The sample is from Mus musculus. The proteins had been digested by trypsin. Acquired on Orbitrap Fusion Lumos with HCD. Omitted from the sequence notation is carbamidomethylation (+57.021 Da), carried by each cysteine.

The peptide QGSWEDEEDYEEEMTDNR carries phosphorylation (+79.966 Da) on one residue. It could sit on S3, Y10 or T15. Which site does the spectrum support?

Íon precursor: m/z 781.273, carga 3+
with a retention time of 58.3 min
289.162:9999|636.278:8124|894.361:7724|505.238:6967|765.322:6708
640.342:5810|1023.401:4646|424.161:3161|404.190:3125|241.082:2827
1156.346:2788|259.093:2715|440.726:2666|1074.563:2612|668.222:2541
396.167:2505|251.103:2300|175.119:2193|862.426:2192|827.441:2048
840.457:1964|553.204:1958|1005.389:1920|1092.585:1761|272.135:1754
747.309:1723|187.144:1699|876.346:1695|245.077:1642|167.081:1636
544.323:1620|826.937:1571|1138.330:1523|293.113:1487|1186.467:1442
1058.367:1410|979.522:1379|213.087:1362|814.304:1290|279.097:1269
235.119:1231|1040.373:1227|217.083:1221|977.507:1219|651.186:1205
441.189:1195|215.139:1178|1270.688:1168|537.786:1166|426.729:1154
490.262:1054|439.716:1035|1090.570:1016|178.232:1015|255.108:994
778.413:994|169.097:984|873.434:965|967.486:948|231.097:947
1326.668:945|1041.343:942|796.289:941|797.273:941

ion(s): b9 at 1156.346 and y9 at 1186.467 | fits: S3 | does not fit: Y10. For y4 at 505.238, y5 at 636.278 and y7 at 894.361, S3 gives a match and placement on T15 gives none. Site = S3; peptide = QGS[Phospho]WEDEEDYEEEMTDNR.

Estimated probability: 99%
Peaks accounted for:
175.119 → y1
217.083 → TD internal
231.097 → EE-CO internal
241.082 → EE-H2O internal
245.077 → ED internal
251.103 → DY-CO internal
255.108 → b3-H3PO4
259.093 → EE internal
272.135 → y2-NH3
279.097 → DY internal
289.162 → y2
293.113 → YE internal
404.190 → y3
441.189 → b4-H3PO4
505.238 → y4
636.278 → y5
651.186 → b5-NH3
747.309 → y6-H2O
765.322 → y6
814.304 → b7-H3PO4
876.346 → y7-H2O
894.361 → y7
1005.389 → y8-H2O
1023.401 → y8
1058.367 → b9-H3PO4
1138.330 → b9-H2O
1156.346 → b9
1186.467 → y9